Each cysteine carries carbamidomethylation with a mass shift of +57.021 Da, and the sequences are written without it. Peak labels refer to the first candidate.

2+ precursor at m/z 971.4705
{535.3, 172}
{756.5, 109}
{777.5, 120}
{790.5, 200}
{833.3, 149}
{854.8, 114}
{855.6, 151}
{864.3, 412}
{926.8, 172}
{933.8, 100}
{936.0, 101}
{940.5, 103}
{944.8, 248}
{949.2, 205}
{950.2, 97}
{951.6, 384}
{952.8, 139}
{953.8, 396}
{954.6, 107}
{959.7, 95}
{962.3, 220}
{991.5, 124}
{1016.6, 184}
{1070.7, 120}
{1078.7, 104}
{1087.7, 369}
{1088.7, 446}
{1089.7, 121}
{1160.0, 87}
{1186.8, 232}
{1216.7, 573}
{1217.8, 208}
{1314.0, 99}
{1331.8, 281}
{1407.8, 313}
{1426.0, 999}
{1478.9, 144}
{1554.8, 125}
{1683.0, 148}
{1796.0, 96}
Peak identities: 535.3 -> y4, 777.5 -> y6, 951.6 -> y8, 1088.7 -> y9, 1216.7 -> y11, 1331.8 -> y12, 1478.9 -> y13, 790.5 -> y14++, 864.3 -> y15++, 991.5 -> b9, 1078.7 -> b10, 1407.8 -> b13, 1554.8 -> b14, 1683.0 -> b15, 1796.0 -> b16, 1070.7 -> y9-H2O, 952.8 -> y8 iso1, 1089.7 -> y9 iso1, 1217.8 -> y11 iso1
First choice: TNFTFDGAHSSLEFQIK
P(correct): 99%
Close rivals: none close
Chemical formula: C88H128N22O28; Matched intensity: 49%; Bond coverage: 13 of 16; Protein: UPF0312 protein SAV2687 (SAV2687, Q99QV4)

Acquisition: Species sampled: Staphylococcus aureus subsp. aureus str. Newman. Sample conditions: strain: Newman; material: cells; medium: chemically defined medium without methionine; treatment: methionine addition after methionine deprivation; dose: 10 mM methionine; time: 60 min after methionine addition; method: Orbitrap Elite, label-free. Peptides were generated by digestion with trypsin. Fragmentation method: CID. Expect fragment mass errors of up to 0.5 m/z.